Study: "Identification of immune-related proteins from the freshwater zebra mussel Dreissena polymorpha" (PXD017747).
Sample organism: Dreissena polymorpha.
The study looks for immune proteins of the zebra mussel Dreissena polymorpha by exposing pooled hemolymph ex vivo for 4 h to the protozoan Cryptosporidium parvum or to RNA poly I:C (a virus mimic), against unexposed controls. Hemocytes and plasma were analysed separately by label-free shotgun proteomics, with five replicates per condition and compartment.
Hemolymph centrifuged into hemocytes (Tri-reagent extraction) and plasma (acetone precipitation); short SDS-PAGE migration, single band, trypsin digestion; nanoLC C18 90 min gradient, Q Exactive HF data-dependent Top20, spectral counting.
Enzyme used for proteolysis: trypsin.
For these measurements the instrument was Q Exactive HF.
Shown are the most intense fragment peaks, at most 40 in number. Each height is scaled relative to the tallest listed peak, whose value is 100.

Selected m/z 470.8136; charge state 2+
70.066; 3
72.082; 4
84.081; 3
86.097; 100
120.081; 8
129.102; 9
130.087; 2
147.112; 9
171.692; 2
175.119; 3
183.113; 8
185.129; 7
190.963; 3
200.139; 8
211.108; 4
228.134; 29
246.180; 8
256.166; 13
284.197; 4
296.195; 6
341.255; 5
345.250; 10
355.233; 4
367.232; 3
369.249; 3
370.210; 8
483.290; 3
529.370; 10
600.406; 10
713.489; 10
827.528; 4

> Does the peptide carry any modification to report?
No, there is none to report.

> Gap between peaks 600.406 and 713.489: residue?
Gap of 113.083 observed, consistent with residue mass 113.084 for leucine or isoleucine (L/I).

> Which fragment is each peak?
147.112 -> y1 +K | 246.180 -> y2 +V | 345.250 -> y3 +V | 529.370 -> y5 +AI | 600.406 -> y6 +A | 713.489 -> y7 +L | 827.528 -> y8 +N | 228.134 -> b2 +IN | 483.290 -> b5 +LAA | 129.102 -> y1-H2O | 130.087 -> y1-NH3 | 211.108 -> b2-NH3 | 200.139 -> a2 | 185.129 -> LA internal | 256.166 -> LAA internal | 284.197 -> AIV internal | 355.233 -> AAIV internal | 369.249 -> LAAI internal | 370.210 -> NLAA internal | 72.082 -> Imm-V | 84.081 -> Imm-K-NH3 | 86.097 -> Imm-L/I

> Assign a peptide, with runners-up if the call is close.
INLAAIVVK - near certain

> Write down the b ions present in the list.
b2 and b5.